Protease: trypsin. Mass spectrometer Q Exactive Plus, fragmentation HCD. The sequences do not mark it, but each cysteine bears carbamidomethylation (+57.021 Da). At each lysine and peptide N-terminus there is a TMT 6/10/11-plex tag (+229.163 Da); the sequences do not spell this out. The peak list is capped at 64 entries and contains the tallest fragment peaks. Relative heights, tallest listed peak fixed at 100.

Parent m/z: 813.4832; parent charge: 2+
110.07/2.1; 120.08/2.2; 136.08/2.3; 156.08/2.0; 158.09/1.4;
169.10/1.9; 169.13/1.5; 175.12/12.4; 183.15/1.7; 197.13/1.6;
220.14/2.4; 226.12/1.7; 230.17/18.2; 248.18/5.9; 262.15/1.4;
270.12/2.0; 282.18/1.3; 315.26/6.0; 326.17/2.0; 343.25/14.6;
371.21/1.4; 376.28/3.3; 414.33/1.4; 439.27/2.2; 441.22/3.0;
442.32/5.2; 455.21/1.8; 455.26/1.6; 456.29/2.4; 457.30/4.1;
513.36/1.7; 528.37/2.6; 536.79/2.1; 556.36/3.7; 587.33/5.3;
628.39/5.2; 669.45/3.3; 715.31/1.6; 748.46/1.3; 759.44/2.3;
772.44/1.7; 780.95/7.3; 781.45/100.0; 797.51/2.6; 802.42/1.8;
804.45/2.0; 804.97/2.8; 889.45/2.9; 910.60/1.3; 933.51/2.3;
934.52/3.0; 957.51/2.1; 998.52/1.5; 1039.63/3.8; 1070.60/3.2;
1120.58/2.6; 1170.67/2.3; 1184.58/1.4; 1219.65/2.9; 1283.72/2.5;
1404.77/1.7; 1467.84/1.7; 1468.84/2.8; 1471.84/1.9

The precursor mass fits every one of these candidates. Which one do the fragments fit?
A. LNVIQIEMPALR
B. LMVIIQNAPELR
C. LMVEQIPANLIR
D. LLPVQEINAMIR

A, namely LNVIQIEMPALR. Counting the matched b and y ions gives 14 for A, 3 for B, 3 for C and 3 for D.

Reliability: 99%
Fragment assignments: {"y1-NH3": 158.09, "y1": 175.12, "intact tag": 230.17, "int(PAL)": 282.18, "a1": 315.26, "b1": 343.25, "y4-NH3": 439.27, "int(NVIQ)": 455.26, "y4": 456.29, "b2": 457.30, "a3": 528.37, "b3": 556.36, "y5": 587.33, "b4": 669.45, "b5": 797.51, "parent-NH3++": 804.97, "b6": 910.60, "y8": 957.51, "b7": 1039.63, "y9": 1070.60, "b8": 1170.67, "y11": 1283.72}